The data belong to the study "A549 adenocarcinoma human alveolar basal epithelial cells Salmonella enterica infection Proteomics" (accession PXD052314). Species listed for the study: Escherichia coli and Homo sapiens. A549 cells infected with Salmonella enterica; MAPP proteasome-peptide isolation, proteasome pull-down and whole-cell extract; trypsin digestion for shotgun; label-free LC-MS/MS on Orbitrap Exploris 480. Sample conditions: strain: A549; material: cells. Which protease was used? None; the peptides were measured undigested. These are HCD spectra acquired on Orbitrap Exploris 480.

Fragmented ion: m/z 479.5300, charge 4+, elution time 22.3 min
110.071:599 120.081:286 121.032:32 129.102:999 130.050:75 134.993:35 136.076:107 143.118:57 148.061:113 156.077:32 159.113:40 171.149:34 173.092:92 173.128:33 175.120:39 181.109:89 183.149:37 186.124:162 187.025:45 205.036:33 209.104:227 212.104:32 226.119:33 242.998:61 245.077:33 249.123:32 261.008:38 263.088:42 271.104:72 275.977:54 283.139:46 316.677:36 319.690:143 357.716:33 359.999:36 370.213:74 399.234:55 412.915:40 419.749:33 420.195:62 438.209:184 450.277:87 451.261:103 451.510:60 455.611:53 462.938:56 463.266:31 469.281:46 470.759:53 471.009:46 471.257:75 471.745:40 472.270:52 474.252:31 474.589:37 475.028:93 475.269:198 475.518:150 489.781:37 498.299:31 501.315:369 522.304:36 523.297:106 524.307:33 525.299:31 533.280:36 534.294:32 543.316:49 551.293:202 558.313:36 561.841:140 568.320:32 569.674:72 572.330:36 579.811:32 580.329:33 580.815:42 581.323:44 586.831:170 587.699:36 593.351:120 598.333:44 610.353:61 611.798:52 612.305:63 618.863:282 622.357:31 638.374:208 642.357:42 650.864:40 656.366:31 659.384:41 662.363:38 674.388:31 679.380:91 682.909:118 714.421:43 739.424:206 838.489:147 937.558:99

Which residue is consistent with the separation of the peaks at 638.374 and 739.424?
Measured gap 101.050 versus residue mass 101.048: a match to threonine (T).

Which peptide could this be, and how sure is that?
HAGTALKNGKVVTHGGRVL [99%]

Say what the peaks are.
110.07 (immonium H), 173.09 (int TA), 181.11 (a(2)), 186.12 (int GK), 209.10 (b(2)), 319.69 (y(6) 2+), 370.21 (y(7) 2+), 399.23 (int NGKV), 412.92 (y(12) 3+), 419.75 (y(8) 2+), 420.20 (b(5)-H2O), 438.21 (b(5)), 455.61 (y(13) 3+), 469.28 (y(9) 2+), 472.27 (b(14) 3+), 475.03 (p-H2O 4+), 475.27 (p-NH3 4+), 475.52 (p-NH3 4+ 13C), 489.78 (b(10) 2+), 501.32 (y(5)), 523.30 (a(6)), 533.28 (b(6)-H2O), 551.29 (b(6)), 561.84 (y(11) 2+), 569.67 (y(17) 3+), 580.33 (b(12)-NH3 2+), 593.35 (y(18) 3+), 610.35 (y(12)-NH3 2+), 618.86 (y(12) 2+), 638.37 (y(6)), 662.36 (b(7)-NH3), 679.38 (b(7)), 682.91 (y(13) 2+), 739.42 (y(7)), 838.49 (y(8)), 937.56 (y(9))